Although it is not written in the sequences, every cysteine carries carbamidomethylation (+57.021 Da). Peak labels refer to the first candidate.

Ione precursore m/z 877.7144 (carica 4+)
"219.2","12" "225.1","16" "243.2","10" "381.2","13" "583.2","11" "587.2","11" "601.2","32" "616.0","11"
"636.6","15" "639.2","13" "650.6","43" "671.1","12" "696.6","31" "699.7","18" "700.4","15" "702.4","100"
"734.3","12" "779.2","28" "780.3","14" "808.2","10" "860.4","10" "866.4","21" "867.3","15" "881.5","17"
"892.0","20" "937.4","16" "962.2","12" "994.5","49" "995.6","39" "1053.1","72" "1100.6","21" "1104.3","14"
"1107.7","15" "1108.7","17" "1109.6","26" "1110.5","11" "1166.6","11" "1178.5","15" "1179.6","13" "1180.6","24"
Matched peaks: b(20)+++ = 702.4, y(10)+ = 994.5, b(12)++ = 650.6, y(10)+ 13C = 995.6, b(11)++ = 601.2, y(7)+ = 779.2, y(8)+ = 866.4, y(9)+ = 937.4, b(2)+ = 225.1, y(11)+ = 1107.7, y(12)+ = 1178.5, y(7)+ 13C = 780.3, y(3)+ = 381.2, y(12)+ 13C = 1179.6, y(5)+ = 583.2
Peptide call: HSPLVHSITNNVVTNFTANGLLALGASPVMAYAK (90%)
Modified residues: none; Theoretical neutral mass: 3506.8344 Da; Error: -1.7 ppm; Share of listed intensity explained: 49%; Precursor neutral mass: 3506.828 Da

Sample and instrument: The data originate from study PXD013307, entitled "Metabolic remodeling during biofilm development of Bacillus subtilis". The sample derives from Bacillus subtilis subsp. subtilis NCIB 3610 = ATCC 6051 = DSM 10. Conditions of this sample: strain: NCIB 3610; material: pellicle biofilm cells; time: 28 h. Proteins were subjected to digestion with trypsin. Precursors were fragmented using HCD. The fragment scans are low resolution (about ±0.5 m/z).